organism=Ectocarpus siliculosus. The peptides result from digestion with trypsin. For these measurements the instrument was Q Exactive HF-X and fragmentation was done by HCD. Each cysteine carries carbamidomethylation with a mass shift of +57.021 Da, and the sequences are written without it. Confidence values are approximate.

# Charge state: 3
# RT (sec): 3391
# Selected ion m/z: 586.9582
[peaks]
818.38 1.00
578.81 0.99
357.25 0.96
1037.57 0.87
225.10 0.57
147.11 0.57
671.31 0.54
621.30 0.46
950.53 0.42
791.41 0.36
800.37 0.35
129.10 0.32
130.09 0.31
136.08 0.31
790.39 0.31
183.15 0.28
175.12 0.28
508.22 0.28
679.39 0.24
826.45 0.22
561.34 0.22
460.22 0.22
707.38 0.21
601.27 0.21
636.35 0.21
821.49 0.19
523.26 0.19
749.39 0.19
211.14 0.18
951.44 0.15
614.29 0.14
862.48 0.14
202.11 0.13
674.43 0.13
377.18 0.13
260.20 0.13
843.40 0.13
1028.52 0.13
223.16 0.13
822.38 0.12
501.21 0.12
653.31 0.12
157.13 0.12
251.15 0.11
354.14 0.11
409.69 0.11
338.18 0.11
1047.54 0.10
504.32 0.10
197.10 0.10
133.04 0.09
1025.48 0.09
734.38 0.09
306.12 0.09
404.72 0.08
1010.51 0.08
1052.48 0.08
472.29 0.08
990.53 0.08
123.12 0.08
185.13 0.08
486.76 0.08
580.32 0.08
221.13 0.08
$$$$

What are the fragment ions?
133.04 imm. C(cam), 175.12 y1, 223.16 a2, 251.15 b2, 338.18 b3, 377.18 y3, 404.72 b9++, 508.22 y4, 523.26 b6, 621.30 y5, 636.35 b7, 679.39 a8, 707.38 b8, 734.38 y6, 791.41 y7, 951.44 y8, 1025.48 b11, 1052.48 y9

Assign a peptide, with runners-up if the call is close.
#1 HISAGGLATCGILMSDR: 0.99
Probable second peptide in the scan: HSEFIGFPIK/2 at m/z 587.82, with 147.11 y1, 225.10 b2, 260.20 y2, 354.14 b3, 357.25 y3, 501.21 b4, 504.32 y4, 561.34 y5, 614.29 b5, 671.31 b6, 674.43 y6, 818.38 b7, 821.49 y7, 950.53 y8, 1028.52 b9, 1037.57 y9